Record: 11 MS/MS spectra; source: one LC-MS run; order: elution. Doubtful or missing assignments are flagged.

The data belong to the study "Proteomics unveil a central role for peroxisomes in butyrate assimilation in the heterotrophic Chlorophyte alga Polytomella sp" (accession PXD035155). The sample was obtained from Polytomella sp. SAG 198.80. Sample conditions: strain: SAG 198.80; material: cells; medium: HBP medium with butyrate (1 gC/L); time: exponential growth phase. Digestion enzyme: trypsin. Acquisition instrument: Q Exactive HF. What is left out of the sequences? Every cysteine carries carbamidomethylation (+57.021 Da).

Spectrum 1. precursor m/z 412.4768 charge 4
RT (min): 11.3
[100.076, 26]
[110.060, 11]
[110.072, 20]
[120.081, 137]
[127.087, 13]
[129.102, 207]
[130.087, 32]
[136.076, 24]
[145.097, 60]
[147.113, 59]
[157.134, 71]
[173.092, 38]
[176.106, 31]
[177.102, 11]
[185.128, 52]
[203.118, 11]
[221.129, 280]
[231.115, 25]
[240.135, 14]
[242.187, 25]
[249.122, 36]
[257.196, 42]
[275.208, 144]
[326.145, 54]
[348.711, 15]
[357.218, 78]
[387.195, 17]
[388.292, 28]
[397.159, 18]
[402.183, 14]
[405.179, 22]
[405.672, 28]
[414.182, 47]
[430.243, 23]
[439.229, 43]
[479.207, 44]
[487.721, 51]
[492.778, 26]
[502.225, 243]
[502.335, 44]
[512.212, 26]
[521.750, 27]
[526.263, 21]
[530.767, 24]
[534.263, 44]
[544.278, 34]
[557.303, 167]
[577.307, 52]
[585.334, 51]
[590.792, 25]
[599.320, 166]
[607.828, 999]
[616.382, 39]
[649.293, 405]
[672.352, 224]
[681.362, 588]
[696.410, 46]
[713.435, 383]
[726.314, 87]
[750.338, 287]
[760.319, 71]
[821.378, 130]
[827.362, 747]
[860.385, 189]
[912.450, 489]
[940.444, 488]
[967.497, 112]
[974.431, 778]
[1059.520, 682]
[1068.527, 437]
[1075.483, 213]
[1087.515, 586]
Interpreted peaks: nothing assigned
Sequences that fit: no peptide assigned

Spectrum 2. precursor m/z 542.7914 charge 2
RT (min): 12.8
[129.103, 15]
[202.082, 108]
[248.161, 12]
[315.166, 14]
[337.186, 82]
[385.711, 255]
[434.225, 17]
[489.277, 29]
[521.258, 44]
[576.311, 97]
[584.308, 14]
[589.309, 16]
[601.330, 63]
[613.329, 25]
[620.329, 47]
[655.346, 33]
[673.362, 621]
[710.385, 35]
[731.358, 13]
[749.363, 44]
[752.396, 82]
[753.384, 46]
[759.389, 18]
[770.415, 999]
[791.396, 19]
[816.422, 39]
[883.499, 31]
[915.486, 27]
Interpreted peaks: nothing assigned
Sequences that fit: unknown

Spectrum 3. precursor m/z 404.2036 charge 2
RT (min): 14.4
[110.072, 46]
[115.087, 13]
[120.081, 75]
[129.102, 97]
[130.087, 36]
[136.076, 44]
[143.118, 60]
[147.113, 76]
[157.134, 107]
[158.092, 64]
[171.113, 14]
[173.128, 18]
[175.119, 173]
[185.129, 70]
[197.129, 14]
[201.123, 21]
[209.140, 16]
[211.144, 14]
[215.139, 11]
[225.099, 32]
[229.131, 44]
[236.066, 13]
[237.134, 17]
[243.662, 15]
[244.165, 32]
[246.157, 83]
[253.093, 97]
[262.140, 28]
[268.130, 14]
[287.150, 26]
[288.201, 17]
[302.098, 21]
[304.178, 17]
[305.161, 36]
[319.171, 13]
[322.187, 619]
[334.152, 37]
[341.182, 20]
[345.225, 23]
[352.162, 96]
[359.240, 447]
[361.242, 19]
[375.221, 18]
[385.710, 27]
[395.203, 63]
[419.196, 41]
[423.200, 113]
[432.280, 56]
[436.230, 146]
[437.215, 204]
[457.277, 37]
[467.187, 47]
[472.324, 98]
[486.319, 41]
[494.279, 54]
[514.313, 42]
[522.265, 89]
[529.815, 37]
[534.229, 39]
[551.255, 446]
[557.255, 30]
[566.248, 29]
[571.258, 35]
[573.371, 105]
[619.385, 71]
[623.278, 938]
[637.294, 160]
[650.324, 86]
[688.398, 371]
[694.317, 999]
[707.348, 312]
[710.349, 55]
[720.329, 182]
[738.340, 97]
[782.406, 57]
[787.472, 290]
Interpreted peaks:
m/z 120.081: imm(F)
m/z 157.134: a2
m/z 158.092: y1-NH3
m/z 175.119: y1
m/z 185.129: b2
m/z 302.098: internal ADD
m/z 304.178: y2-H2O
m/z 305.161: y2-NH3
m/z 322.187: y2
m/z 395.203: parent-H2O 2+
m/z 437.215: y3
m/z 534.229: y4-H2O
m/z 623.278: y5
m/z 694.317: y6
Sequences that fit:
1. LAADDFR: 0.75

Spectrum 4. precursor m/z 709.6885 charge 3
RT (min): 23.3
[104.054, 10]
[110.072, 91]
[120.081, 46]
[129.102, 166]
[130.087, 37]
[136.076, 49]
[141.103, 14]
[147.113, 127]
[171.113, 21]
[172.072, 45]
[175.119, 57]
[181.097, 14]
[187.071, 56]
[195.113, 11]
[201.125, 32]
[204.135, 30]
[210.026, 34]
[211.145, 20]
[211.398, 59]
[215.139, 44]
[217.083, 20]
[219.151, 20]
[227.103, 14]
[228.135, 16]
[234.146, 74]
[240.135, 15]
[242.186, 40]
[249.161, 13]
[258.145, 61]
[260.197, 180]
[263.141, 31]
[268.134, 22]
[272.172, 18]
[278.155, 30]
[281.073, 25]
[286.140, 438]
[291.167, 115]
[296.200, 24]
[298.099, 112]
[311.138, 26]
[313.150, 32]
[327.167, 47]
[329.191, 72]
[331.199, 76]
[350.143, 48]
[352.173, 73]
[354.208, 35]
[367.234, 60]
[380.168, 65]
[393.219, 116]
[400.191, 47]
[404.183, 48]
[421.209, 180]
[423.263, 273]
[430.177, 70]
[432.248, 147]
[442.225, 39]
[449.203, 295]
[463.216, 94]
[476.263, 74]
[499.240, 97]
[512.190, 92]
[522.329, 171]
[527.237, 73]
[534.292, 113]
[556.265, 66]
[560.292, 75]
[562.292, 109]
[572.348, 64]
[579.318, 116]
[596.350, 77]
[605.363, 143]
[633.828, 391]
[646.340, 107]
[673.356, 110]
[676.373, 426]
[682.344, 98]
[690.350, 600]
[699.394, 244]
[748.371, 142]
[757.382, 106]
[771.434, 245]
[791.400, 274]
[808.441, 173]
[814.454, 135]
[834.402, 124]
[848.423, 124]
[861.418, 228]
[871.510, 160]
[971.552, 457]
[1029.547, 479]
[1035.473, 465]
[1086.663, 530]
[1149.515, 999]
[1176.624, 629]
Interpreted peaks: nothing assigned
Sequences that fit: unidentified

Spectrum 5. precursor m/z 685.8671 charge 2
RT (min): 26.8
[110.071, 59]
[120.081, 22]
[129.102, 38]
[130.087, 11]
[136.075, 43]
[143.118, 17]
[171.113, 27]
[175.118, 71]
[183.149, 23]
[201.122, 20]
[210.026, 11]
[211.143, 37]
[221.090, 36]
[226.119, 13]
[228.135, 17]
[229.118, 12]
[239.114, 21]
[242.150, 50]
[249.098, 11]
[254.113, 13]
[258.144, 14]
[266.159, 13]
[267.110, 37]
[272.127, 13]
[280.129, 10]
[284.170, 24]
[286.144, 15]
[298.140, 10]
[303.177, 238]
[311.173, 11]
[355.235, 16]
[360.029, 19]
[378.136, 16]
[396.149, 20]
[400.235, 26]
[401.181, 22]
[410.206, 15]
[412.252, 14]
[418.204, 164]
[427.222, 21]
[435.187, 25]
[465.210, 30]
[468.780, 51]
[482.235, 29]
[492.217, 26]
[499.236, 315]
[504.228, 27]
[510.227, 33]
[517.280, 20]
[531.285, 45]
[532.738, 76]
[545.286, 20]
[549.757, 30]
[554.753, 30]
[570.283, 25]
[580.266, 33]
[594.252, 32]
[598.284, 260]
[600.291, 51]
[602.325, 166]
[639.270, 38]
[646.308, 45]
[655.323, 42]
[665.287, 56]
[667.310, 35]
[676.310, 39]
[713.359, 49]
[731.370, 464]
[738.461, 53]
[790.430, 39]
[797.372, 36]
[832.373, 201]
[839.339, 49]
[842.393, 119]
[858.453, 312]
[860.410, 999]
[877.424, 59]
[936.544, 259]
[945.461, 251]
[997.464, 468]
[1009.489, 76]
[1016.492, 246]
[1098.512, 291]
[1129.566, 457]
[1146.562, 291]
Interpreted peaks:
m/z 175.118: y1
m/z 242.150: b2
m/z 355.235: b3
m/z 646.308: y6
m/z 832.373: y8
m/z 945.461: y9
m/z 1016.492: y10
m/z 1129.566: y11
Sequences that fit:
1. IQIALGEAEEAAR: 0.70

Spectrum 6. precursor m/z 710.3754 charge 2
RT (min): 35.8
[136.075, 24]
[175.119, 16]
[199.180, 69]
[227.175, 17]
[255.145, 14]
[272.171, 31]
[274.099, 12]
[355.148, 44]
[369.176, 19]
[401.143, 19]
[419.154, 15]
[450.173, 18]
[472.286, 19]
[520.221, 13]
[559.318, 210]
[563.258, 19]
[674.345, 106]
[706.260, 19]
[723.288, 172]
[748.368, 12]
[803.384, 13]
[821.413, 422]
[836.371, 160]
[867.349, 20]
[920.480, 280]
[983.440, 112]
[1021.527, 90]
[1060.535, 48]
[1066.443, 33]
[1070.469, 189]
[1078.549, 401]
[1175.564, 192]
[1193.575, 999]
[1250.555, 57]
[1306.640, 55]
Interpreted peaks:
m/z 175.119: y1
m/z 674.345: b6
m/z 803.384: b7
m/z 1060.535: y9-H2O
Sequences that fit:
1. QVLFGEEGERVR picked at isotope +1: 0.15
2. (ac)-GSVISFMRDPLR: 0.15
The evidence is split between these peptides.

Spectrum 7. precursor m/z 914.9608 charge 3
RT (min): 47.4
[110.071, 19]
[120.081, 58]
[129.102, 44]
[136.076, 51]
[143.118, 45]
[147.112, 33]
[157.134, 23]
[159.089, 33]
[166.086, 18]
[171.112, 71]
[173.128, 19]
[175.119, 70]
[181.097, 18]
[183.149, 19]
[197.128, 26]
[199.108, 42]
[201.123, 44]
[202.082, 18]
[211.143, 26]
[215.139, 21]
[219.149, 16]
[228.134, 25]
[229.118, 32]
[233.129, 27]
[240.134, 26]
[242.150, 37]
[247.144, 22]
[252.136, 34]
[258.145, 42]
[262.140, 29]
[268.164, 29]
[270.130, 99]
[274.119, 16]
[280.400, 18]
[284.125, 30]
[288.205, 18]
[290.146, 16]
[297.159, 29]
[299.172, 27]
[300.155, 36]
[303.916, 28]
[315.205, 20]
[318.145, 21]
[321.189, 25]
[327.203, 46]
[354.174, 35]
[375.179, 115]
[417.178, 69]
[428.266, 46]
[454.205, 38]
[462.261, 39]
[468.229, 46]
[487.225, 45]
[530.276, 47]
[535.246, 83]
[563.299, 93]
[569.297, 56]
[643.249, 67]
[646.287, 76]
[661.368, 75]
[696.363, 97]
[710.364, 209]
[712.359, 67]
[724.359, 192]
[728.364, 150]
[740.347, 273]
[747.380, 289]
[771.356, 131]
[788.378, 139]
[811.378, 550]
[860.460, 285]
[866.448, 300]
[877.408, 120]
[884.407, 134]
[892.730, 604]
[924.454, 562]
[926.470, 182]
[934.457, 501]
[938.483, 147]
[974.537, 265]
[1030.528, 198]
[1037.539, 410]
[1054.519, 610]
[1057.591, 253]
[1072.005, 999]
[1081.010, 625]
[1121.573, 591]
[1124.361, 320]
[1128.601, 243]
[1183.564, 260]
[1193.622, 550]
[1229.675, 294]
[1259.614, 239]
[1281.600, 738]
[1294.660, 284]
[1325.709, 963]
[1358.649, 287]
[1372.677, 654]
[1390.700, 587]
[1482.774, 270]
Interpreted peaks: nothing assigned
Sequences that fit: no reliable match

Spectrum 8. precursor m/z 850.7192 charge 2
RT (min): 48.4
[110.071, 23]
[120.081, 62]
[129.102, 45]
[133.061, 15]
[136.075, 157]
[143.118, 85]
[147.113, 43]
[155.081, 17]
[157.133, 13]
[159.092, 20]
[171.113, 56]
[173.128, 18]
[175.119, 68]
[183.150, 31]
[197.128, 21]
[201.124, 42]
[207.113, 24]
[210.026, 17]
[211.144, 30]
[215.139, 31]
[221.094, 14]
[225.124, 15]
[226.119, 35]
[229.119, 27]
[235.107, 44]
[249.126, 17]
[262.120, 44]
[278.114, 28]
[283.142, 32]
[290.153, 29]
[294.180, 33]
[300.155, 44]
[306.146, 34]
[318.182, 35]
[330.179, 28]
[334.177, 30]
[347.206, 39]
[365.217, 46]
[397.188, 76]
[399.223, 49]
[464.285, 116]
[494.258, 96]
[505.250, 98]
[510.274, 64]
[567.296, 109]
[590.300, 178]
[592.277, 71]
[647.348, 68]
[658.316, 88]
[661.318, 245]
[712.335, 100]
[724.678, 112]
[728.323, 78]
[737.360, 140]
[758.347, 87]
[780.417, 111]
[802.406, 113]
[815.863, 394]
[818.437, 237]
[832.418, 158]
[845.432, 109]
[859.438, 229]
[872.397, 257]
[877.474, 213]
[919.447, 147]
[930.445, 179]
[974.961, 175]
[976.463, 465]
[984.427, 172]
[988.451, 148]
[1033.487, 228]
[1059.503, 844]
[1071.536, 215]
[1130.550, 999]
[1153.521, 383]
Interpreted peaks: nothing assigned
Sequences that fit: none found

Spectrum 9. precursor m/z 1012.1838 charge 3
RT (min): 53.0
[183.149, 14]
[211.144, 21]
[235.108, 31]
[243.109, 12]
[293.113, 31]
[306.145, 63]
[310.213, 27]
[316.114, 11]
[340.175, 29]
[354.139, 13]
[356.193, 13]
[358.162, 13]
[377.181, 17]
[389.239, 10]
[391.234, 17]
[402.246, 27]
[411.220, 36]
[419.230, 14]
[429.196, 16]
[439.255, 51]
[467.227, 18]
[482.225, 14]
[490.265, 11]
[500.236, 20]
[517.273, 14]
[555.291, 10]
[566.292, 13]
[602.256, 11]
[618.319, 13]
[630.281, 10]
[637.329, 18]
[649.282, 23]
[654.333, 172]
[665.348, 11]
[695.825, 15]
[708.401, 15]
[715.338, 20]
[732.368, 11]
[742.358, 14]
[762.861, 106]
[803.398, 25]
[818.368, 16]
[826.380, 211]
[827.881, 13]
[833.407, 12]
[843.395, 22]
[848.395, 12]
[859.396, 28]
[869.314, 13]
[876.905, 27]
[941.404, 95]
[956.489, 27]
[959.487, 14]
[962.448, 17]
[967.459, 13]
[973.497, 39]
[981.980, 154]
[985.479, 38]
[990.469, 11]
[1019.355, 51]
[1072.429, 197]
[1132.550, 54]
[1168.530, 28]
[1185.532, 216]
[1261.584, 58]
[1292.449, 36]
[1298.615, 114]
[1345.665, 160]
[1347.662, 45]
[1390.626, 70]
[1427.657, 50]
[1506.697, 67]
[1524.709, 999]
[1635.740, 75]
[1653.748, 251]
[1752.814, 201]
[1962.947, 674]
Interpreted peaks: nothing assigned
Sequences that fit: unassigned

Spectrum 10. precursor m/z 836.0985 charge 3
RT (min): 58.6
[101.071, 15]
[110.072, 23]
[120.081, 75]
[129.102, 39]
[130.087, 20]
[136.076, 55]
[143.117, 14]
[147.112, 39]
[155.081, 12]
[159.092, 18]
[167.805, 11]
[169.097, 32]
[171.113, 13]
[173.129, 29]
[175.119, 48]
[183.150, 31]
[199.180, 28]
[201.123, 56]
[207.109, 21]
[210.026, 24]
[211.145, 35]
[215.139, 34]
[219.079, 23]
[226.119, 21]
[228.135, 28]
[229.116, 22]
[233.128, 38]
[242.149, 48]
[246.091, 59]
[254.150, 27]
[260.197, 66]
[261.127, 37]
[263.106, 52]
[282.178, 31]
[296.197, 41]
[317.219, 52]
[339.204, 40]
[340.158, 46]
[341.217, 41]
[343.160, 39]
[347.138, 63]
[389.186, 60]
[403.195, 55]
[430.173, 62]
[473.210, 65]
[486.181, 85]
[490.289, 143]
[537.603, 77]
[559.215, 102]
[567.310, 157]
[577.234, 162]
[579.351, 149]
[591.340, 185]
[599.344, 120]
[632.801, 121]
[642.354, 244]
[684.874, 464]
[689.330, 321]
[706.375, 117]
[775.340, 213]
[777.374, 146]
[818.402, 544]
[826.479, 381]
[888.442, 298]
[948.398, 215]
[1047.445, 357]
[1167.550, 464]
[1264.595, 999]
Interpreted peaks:
m/z 101.071: imm(Q)
m/z 129.102: y1-H2O
m/z 130.087: y1-NH3
m/z 136.076: imm(Y)
m/z 147.112: y1
m/z 173.129: a2
m/z 201.123: b2
m/z 242.149: internal VAA
m/z 296.197: b3-H2O
m/z 317.219: y3
m/z 339.204: internal QLP
m/z 389.186: internal M(ox)LQ
m/z 486.181: internal PSADD
m/z 579.351: y5
m/z 599.344: b6
m/z 632.801: y12 2+
m/z 888.442: b9
m/z 1167.550: y11
m/z 1264.595: y12
Sequences that fit:
1. ISLADVAAM(ox)LQLPSADDAEYVVAK: 0.90
Formula: C110H180N26O38S
Matched intensity: 35%
Bonds covered: 8 of 23

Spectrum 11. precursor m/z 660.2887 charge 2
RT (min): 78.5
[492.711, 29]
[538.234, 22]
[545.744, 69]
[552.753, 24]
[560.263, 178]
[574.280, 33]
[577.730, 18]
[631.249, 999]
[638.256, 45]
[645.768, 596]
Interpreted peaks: nothing assigned
Sequences that fit: no peptide assigned